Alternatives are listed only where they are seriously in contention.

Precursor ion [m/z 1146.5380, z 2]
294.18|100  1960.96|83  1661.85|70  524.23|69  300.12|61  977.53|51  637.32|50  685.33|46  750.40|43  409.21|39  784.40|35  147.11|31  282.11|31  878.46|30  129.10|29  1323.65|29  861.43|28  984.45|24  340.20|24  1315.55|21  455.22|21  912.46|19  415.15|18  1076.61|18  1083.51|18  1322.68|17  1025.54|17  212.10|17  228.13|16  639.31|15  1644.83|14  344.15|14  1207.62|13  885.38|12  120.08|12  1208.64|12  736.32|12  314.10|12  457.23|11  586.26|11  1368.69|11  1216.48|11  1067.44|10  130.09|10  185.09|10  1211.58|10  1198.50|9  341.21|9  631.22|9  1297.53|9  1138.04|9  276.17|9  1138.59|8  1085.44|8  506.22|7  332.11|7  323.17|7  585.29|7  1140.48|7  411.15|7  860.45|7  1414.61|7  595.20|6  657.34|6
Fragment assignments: y2 = 294.18 | y17 = 1960.96 | y14 = 1661.85 | y4 = 524.23 | int(SDP) = 300.12 | y8 = 977.53 | y5 = 637.32 | int(PNKDMV) = 685.33 | y6 = 750.40 | y3 = 409.21 | y1 = 147.11 | int(SDP-18) = 282.11 | y7 = 878.46 | y1-18 = 129.10 | y7-17 = 861.43 | int(PNK) = 340.20 | b12 = 1315.55 | int(DPNK) = 455.22 | int(DPSD) = 415.15 | y9 = 1076.61 | y11 = 1322.68 | int(PN) = 212.10 | int(VQ) = 228.13 | int(PSDPNK) = 639.31 | y14-17 = 1644.83 | int(IDD) = 344.15 | imm. F = 120.08 | b3-18 = 314.10 | int(PNKDM) = 586.26 | b11 = 1216.48 | b10-18 = 1067.44 | y1-17 = 130.09 | int(PS) = 185.09 | int(VQL) = 341.21 | b6 = 631.22 | b12-18 = 1297.53 | y2-18 = 276.17 | b10 = 1085.44 | y4-18 = 506.22 | b3 = 332.11 | b4-18 = 411.15 | y7-18 = 860.45 | b13 = 1414.61
Plausible peptides:
1) ESDPSDPNKDMVVQLIDDFK (confidence 99%)
Monoisotopic mass: 2291.0627 Da | Bond coverage: 13 of 19 | Measured neutral mass: 2291.061 Da | Stretches of unproven order: E1-D3, P4-D6, P7-K9

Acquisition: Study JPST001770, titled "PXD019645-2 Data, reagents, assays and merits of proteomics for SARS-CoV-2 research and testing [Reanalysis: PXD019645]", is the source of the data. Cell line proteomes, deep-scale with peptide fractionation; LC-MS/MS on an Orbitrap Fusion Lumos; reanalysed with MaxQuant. Protein cleavage by trypsin. Instrument of acquisition: Orbitrap Fusion Lumos.